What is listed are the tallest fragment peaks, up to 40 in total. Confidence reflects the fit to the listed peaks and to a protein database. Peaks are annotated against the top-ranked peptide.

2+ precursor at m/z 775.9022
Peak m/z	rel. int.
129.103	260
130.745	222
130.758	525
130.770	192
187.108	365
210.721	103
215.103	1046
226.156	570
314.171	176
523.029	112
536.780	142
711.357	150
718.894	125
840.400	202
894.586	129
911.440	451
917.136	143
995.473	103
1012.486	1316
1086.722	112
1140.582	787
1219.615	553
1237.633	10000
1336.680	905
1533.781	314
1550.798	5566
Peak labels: 711.36 (y5+) | 840.40 (y6+ +E) | 911.44 (y7+ +A) | 1012.49 (y8+ +T) | 1140.58 (y9+ +K) | 1237.63 (y10+ +P) | 215.10 (b2+ +DV) | 314.17 (b3+ +V) | 1219.62 (y10-H2O+) | 187.11 (a2+) | 1550.80 (p+) | 226.16 (int(PK))
Proposed peptide: DVVPKTAENFRQF 0.99
Elemental formula: C70H107N19O21; Matched intensity: 86%; Bonds covered: 7 of 12; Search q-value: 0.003; Protein: Peptidyl-prolyl cis-trans isomerase H (PPIH, O43447); Taxon: Homo sapiens; Observed mass: 1549.790 Da

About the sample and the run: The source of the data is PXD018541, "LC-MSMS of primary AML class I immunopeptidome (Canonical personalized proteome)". Sample from Homo sapiens. Sample details: material: xenograft tumor from NSG mouse; clinical group: acute myeloid leukemia; extract: MHC class I peptides. The peptides were measured without protease digestion. The spectra were recorded on Q Exactive HF.